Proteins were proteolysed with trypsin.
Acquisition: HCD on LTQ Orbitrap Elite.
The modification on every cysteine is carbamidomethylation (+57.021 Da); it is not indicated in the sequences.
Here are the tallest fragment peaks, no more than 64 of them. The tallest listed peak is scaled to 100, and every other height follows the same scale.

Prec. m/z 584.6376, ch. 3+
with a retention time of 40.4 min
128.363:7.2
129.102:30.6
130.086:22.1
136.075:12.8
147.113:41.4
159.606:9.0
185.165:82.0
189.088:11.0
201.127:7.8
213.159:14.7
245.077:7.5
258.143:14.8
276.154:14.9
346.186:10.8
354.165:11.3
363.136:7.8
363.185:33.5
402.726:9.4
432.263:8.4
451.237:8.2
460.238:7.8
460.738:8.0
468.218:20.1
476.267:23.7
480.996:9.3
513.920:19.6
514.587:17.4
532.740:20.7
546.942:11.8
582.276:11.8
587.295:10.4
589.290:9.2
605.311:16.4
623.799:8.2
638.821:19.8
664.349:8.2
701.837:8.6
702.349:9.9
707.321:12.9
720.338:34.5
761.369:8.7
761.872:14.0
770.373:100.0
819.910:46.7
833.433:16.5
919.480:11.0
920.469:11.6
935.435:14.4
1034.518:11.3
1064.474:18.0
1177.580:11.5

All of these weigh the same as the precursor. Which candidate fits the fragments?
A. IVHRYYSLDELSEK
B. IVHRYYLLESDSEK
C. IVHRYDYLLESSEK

Best fit: A
Number of matched b and y ions: 17 for A, 10 for B and 8 for C.

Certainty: high, 99%
Assigned peaks: y1 +K = 147.11 | y2 +E = 276.15 | y3 +S = 363.19 | y4 +L = 476.27 | y5 +E = 605.31 | y6 +D = 720.34 | y7 +L = 833.43 | y8 +S = 920.47 | y8²⁺ = 460.74 | y10²⁺ +YY = 623.80 | y11²⁺ +R = 701.84 | y12²⁺ +H = 770.37 | y12³⁺ = 513.92 | y13²⁺ +V = 819.91 | y13³⁺ = 546.94 | b2 +IV = 213.16 | b7 = 919.48 | b7²⁺ = 460.24 | b10²⁺ +LDE = 638.82 | y1-H2O = 129.10 | y1-NH3 = 130.09 | y2-H2O = 258.14 | y5-H2O = 587.30 | y12-H2O²⁺ = 761.37 | y12-NH3²⁺ = 761.87 | b7-H2O²⁺ = 451.24 | a2 = 185.17 | int DE = 245.08 | Imm-Y = 136.08